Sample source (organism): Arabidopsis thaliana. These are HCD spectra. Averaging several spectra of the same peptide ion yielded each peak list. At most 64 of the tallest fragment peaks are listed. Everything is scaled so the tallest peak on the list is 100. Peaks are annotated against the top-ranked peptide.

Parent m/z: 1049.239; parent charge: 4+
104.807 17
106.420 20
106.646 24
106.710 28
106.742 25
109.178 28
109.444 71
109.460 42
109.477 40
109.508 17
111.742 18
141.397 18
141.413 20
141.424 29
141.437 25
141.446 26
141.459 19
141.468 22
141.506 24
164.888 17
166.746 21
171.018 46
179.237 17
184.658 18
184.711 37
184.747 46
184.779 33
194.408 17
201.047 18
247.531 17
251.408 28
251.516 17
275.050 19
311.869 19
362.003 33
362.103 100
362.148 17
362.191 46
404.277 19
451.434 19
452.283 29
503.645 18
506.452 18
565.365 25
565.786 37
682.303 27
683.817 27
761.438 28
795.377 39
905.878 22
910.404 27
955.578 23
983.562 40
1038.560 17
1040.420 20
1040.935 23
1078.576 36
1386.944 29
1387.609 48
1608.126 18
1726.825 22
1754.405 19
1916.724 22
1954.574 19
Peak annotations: 682.30 is y5; 795.38 is y6; 910.40 is y7; 452.28 is b1; 565.37 is b2; 1078.58 is b7
Best hit: (itraq8)-FITPEGELEVEC(cam)DDDVYVLDAAEEAGIDLPYSC(cam)R - 60%; or something unlisted - 40%